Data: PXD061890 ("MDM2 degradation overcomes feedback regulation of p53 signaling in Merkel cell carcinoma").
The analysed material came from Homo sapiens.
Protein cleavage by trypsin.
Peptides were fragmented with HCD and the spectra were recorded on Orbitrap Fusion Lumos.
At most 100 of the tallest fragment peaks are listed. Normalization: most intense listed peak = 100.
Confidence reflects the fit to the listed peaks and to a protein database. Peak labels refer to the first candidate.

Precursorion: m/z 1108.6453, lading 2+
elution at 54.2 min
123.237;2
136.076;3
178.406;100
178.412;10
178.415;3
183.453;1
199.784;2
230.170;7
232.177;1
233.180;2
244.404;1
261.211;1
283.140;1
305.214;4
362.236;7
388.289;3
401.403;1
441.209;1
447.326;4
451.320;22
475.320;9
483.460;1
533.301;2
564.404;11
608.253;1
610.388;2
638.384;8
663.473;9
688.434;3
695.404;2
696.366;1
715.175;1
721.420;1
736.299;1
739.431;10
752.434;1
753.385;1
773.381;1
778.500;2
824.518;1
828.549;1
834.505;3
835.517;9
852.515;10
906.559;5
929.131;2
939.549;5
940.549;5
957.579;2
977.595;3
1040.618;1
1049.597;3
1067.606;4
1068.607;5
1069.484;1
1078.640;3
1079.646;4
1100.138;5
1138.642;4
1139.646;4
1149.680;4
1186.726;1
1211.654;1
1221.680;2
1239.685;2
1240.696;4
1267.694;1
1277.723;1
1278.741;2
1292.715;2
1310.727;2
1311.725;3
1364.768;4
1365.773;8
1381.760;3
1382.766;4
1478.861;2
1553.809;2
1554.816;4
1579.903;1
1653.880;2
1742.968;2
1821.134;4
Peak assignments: 136.076 [immonium Y]; 305.214 [intact tag]; 362.236 [b1+]; 447.326 [a2+]; 451.320 [y1+]; 475.320 [b2+]; 564.404 [y2+]; 610.388 [a3+]; 638.384 [b3+]; 663.473 [y3+]; 721.420 [b4-H2O+]; 739.431 [b4+]; 778.500 [y4+]; 824.518 [a5+]; 834.505 [b5-H2O+]; 835.517 [y5+]; 852.515 [b5+]; 906.559 [y6+]; 939.549 [b6+]; 940.549 [b6+ 13C]; 977.595 [y7+]; 1049.597 [b7-H2O+]; 1067.606 [b7+]; 1068.607 [b7+ 13C]; 1078.640 [y8+]; 1079.646 [y8+ 13C]; 1100.138 [p-NH3++]; 1138.642 [b8+]; 1139.646 [b8+ 13C]; 1149.680 [y9+]; 1221.680 [b9-H2O+]; 1239.685 [b9+]; 1240.696 [b9+ 13C]; 1292.715 [b10-H2O+]; 1310.727 [b10+]; 1311.725 [b10+ 13C]; 1364.768 [y11+]; 1381.760 [b11+]; 1382.766 [b11+ 13C]; 1553.809 [b13+]
Proposed sequence: (tmtpro)-GIYTISQATAAGDVIK(tmtpro)
How sure: 0.99
Formula: C87[13C]14H168N20[15N]4O30
Monoisotopic mass: 2215.2709 Da
Error: +2.3 ppm
Share of listed intensity explained: 51%
Termini: one end was not made by the enzyme